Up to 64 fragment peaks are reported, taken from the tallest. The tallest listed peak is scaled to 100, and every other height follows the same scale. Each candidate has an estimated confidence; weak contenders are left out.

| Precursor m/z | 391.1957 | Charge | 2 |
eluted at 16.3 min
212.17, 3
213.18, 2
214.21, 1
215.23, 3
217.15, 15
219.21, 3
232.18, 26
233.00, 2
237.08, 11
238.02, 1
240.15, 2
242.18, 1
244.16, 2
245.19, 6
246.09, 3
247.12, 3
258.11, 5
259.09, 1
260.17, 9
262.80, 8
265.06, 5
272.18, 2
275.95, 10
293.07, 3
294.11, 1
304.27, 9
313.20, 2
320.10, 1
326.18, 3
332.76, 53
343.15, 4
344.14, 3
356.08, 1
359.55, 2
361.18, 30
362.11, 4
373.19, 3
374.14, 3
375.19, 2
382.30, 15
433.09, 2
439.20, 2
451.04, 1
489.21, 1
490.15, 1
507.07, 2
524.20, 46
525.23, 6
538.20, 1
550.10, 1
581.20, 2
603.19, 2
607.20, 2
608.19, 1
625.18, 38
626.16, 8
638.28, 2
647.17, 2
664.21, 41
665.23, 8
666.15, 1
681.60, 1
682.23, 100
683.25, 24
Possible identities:
1. VGTYEGR, probability 0.99
Formula: C33H52N10O12
Theoretical neutral mass: 780.3766 Da
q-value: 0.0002
Organism: Bacillus subtilis
Precursor neutral mass: 780.377 Da
Interpreted peaks:
232.18 → y2
258.11 → b3
304.27 → y5-18^2
313.20 → y5^2
332.76 → y6-18^2
343.15 → y3-18
361.18 → y3
362.11 → y3 isotope
382.30 → p-18^2
524.20 → y4
525.23 → y4 isotope
607.20 → b6
625.18 → y5
626.16 → y5 isotope
682.23 → y6
683.25 → y6 isotope

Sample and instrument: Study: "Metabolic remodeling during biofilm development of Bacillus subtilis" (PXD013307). Organism: Bacillus subtilis subsp. subtilis NCIB 3610 = ATCC 6051 = DSM 10. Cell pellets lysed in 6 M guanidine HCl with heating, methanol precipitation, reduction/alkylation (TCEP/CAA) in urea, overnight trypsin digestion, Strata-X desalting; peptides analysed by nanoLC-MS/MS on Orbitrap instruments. Recorded for this sample: strain: NCIB 3610; material: pellicle biofilm cells; time: 28 h. The proteins underwent trypsin digestion. Fragmentation type: HCD. Low-resolution MS/MS; allow 0.5 m/z on fragment masses.